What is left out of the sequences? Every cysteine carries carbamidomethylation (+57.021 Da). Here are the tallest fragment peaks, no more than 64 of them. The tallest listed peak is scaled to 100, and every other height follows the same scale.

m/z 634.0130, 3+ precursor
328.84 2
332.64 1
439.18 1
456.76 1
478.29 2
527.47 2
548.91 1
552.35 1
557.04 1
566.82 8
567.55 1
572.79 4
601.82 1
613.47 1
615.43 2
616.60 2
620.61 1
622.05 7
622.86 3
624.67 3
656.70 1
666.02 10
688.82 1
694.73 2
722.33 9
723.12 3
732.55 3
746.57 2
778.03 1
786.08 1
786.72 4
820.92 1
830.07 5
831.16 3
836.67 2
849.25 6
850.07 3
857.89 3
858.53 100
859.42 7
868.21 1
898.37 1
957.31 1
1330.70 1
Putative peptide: AIGSQLTCIFVDHGLLR
Certainty: 99%
Other possibilities: -
Mods: only the fixed ones
Calculated monoisotopic mass: 1899.0037 Da
Explained intensity: 62%
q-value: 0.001
From protein: GMP synthase [glutamine-hydrolyzing] (guaA, A0A2T5IMV0)
Protein positions: 245-261
Organism: Trichococcus patagoniensis
Observed mass: 1899.017 Da
Stretches of unproven order: A1-I2, Q5-L6, C8-R17
Assigned peaks:
- 615.43: y10++
- 1330.70: y11
- 666.02: y11++
- 786.72: y13++
- 830.07: y14++
- 858.53: y15++
- 572.79: y15+++
- 722.33: y12++ or b13++

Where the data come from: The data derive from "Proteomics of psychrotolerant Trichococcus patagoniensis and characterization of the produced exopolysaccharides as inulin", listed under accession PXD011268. The material is from Trichococcus patagoniensis. Enzyme used for proteolysis: trypsin. Note that the data were acquired on LTQ Orbitrap with CID fragmentation. Low-resolution MS/MS; allow 0.5 m/z on fragment masses.